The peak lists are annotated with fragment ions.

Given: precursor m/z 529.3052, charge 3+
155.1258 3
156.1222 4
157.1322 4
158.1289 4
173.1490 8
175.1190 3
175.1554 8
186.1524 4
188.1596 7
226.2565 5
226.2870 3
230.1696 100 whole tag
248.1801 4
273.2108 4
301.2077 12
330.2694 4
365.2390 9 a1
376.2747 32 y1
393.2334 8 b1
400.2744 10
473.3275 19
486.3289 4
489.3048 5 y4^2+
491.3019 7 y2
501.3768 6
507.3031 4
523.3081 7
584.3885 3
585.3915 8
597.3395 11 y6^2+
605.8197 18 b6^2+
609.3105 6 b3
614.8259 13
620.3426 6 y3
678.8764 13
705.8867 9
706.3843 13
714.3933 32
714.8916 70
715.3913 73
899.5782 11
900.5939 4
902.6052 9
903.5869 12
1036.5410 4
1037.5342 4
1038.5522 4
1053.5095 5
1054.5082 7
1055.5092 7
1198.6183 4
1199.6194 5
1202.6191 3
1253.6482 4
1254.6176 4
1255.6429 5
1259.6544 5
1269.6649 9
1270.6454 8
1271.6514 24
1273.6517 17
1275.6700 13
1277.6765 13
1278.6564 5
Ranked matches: {"[TMT6plex]-YSEK[TMT6plex]EDK[TMT6plex]": "very likely"}
PTMs: a TMT 6/10/11-plex tag on the N-terminus, a TMT 6/10/11-plex tag on K4 and a TMT 6/10/11-plex tag on K7; Chemical formula: C62[13C]12H119N12[15N]3O22; Calculated monoisotopic mass: 1584.8968 Da; Matched intensity: 27%; Cleavages seen: 5 of 6; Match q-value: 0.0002; Protein match: Tropomyosin alpha-4 chain (TPM4, P67936); Residues: 178-184; Protein's organism: Homo sapiens

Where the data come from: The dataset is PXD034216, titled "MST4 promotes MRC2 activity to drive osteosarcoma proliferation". The material is from Homo sapiens. Sample details: strain: SaOS-2; material: osteosarcoma cells; tmt mix: MST4 overexpression and empty vector control, three replicates each. Proteolysis was carried out with trypsin. Instrument: Orbitrap Fusion, HCD.